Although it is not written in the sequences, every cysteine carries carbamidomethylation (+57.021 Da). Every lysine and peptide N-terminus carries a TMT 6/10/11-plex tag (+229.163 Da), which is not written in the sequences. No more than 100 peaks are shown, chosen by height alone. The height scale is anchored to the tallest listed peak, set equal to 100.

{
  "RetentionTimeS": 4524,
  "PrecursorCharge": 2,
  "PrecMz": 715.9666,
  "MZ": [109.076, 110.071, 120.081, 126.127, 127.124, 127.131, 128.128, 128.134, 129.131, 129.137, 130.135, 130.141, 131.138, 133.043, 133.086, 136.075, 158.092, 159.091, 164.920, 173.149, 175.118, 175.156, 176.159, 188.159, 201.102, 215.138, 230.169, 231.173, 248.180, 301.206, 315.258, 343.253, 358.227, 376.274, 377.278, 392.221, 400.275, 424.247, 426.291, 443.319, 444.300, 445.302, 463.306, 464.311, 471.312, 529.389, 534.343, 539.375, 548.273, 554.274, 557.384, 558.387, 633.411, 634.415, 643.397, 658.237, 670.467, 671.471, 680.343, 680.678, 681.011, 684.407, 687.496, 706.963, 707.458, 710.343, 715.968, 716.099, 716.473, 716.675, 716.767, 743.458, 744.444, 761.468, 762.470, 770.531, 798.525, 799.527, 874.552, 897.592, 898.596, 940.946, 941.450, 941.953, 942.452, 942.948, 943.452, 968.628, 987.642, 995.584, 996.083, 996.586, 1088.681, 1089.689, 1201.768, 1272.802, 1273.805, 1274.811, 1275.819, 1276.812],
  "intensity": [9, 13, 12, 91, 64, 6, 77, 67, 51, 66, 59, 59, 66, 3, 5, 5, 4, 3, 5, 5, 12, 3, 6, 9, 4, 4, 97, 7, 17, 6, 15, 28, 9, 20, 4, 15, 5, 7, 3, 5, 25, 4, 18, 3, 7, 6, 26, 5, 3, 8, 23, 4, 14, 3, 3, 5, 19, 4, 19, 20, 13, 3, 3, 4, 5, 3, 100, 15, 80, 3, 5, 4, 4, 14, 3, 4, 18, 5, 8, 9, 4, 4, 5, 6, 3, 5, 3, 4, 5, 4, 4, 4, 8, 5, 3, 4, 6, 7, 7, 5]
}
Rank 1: LTLLQVASK 99%
Modified residues: only the fixed ones | Precursor mass error: -6.1 ppm | Bond coverage: 8 of 8 | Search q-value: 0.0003 | Protein: Chromosome-associated kinesin KIF4 (Kif4, P33174) | Location: 995-1003 | Taxon: Mus musculus | Measured neutral mass: 1429.919 Da
Labelled peaks:
126.127: reporter
127.124: reporter
127.131: reporter
128.128: reporter
128.134: reporter
129.131: reporter
129.137: reporter
130.135: reporter
130.141: reporter
131.138: reporter
230.169: whole tag
231.173: whole tag 13C
315.258: a1
343.253: b1
376.274: y1
377.278: y1 13C
426.291: b2-18
444.300: b2
445.302: b2 13C
463.306: y2
464.311: y2 13C
529.389: a3
534.343: y3
539.375: b3-18
557.384: b3
558.387: b3 13C
633.411: y4
634.415: y4 13C
670.467: b4
671.471: b4 13C
706.963: parent-18^2
707.458: parent-17^2
715.968: parent^2
716.473: parent^2 13C
743.458: y5-18
744.444: y5-17
761.468: y5
762.470: y5 13C
770.531: a5
798.525: b5
799.527: b5 13C
874.552: y6
897.592: b6
898.596: b6 13C
968.628: b7
987.642: y7
1088.681: y8
1089.689: y8 13C

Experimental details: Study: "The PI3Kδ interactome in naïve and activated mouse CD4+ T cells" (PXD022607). The sample originates from Mus musculus. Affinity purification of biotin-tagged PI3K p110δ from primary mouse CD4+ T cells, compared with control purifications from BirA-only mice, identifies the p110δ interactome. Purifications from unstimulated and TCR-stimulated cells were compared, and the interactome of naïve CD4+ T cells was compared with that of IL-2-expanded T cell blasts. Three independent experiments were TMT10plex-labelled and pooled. Recorded for this sample: material: CD4+ T cell blasts; extract: streptavidin affinity purification; mixed: p110δ-AviTag vs control pull-down, unstimulated vs TCR-stimulated. Protease used: trypsin. Mass spectrometer: Q Exactive Plus. Fragmentation method: HCD.